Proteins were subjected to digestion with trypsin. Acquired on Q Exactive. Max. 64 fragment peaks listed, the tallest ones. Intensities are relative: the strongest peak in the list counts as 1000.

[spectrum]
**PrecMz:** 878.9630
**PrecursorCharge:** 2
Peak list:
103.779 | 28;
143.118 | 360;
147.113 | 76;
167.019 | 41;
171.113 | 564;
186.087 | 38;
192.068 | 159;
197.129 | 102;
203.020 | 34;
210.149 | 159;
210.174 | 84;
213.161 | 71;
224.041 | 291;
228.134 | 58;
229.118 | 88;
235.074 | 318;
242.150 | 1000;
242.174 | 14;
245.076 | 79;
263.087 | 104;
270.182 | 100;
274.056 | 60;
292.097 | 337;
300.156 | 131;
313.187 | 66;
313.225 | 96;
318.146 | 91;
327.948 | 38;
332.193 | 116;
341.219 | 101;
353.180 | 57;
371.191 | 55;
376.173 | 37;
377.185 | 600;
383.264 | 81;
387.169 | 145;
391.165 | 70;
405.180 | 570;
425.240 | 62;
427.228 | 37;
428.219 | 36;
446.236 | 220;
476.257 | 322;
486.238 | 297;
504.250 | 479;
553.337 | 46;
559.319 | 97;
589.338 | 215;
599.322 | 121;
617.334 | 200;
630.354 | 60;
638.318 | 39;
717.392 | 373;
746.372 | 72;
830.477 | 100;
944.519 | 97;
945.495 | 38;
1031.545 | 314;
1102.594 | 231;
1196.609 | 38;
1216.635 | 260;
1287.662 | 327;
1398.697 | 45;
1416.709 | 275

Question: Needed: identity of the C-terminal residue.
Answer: Residue: lysine (K).

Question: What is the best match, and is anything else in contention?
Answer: GLAVEANASNISALNGQK, 0.99

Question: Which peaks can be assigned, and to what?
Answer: 147.113 y1, 332.193 y3, 446.236 y4, 559.319 y5, 630.354 y6, 717.392 y7, 830.477 y8, 944.519 y9, 1031.545 y10, 1102.594 y11, 1216.635 y12, 1287.662 y13, 1416.709 y14, 171.113 b2, 242.150 b3, 341.219 b4, 1398.697 y14-H2O, 638.318 b7-NH3, 143.118 a2, 313.225 a4, 186.087 internal AN, 228.134 internal NI, 229.118 internal VE, 300.156 internal AVE, 371.191 internal AVEA

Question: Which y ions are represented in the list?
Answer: y1, y3, y4, y5, y6, y7, y8, y9, y10, y11, y12, y13 and y14.

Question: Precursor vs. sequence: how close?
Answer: Using the theoretical m/z of 878.9630, one obtains an error of 0.0 ppm.